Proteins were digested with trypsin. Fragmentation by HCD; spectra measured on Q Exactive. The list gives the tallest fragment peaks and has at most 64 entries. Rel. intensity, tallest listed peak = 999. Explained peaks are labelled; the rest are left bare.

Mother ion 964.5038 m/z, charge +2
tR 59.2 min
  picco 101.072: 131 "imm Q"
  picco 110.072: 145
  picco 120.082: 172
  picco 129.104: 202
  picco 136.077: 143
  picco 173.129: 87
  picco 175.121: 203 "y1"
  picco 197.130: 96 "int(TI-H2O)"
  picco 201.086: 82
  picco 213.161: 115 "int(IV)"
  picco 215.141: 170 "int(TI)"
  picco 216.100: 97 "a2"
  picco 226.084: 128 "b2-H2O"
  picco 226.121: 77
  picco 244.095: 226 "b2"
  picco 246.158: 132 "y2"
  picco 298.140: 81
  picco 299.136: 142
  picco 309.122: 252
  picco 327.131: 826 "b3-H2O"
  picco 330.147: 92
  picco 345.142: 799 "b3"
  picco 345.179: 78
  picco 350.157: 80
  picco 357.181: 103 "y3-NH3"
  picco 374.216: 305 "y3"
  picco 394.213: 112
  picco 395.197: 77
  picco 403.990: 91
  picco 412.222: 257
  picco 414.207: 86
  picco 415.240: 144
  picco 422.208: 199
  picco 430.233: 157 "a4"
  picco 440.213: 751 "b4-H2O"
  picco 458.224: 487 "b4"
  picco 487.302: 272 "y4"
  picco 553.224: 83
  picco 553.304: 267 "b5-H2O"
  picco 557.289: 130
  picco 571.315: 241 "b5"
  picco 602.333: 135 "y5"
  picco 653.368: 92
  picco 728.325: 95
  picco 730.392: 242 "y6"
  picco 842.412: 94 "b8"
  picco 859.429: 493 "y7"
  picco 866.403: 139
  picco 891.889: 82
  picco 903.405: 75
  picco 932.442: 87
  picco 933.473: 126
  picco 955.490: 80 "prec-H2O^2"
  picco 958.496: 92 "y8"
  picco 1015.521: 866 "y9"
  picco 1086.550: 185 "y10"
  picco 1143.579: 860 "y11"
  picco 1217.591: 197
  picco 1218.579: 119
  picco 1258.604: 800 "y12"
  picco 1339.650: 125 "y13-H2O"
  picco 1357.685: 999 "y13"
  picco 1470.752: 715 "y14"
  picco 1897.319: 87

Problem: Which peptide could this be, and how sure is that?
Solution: ENTIIVDGAGVEQDIQAR
Probability correct: 0.90
Other candidates: none

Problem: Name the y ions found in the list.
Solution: y1, y2, y3, y4, y5, y6, y7, y8, y9, y10, y11, y12, y13 and y14.

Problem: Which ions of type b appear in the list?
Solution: b2, b3, b4, b5 and b8.